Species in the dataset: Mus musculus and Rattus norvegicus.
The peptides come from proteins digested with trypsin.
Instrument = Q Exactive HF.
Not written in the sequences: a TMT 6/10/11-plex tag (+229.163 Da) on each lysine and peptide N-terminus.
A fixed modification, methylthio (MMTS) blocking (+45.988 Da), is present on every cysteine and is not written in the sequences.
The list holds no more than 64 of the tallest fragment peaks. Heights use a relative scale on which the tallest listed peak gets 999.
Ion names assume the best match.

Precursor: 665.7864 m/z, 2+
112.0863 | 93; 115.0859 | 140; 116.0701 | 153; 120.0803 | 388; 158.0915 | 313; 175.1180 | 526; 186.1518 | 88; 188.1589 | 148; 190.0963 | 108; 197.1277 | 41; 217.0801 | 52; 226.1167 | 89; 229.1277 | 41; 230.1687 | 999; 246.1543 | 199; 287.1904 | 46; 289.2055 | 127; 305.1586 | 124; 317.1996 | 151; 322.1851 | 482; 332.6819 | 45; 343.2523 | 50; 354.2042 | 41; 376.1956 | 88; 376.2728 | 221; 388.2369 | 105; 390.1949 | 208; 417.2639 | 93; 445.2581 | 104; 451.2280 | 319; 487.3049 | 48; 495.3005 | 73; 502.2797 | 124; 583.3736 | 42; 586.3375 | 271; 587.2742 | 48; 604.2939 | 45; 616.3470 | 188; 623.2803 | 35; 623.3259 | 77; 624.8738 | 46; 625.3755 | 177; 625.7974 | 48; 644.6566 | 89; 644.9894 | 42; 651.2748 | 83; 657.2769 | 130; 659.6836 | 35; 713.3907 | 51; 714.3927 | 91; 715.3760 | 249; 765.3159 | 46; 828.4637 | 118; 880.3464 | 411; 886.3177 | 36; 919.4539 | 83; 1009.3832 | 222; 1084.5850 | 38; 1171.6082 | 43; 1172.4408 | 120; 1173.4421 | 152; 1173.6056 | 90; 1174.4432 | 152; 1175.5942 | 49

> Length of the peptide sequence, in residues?
The peptide has 9 residues.

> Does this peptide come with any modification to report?
No modifications to list.

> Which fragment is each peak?
175.1180 -> y1 | 322.1851 -> y2 | 451.2280 -> y3 | 886.3177 -> y7 | 317.1996 -> b1 | 445.2581 -> b2 | 502.2797 -> b3 | 651.2748 -> b4 | 765.3159 -> b5 | 880.3464 -> b6 | 1009.3832 -> b7 | 158.0915 -> y1-NH3 | 305.1586 -> y2-NH3 | 289.2055 -> a1 | 417.2639 -> a2 | 623.2803 -> a4 | 657.2769 -> precursor-NH3(2+) | 112.0863 -> R-NH3 immonium | 120.0803 -> F immonium | 230.1687 -> intact tag

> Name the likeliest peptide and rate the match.
SQGCNDEFR (99%)